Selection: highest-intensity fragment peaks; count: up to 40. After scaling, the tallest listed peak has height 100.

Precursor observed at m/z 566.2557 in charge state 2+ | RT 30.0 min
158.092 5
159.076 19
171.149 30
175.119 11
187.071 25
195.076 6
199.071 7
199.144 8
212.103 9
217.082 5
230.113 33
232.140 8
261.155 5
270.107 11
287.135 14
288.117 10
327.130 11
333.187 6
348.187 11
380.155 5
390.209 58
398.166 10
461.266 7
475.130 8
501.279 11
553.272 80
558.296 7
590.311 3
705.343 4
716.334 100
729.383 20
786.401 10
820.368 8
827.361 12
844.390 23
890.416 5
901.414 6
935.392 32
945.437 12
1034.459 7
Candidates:
1. ADTQYYGTGR | 99%
Formula: C48H70N14O18
Bonds covered: 8 of 9
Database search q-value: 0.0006
Neutral mass: 1130.497 Da
Order not shown by the fragments: A1-D2
Assignments:
  158.092 y1-17
  159.076 a2
  175.119 y1
  187.071 b2
  199.071 int. DT-18
  212.103 int. TQ-18
  217.082 int. DT
  230.113 int. TQ
  232.140 y2
  270.107 b3-18
  288.117 b3
  333.187 y3
  390.209 y4
  398.166 b4-18
  553.272 y5
  716.334 y6
  827.361 y7-17
  844.390 y7
  945.437 y8

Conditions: Enzyme used for proteolysis: trypsin. Run on Q Exactive.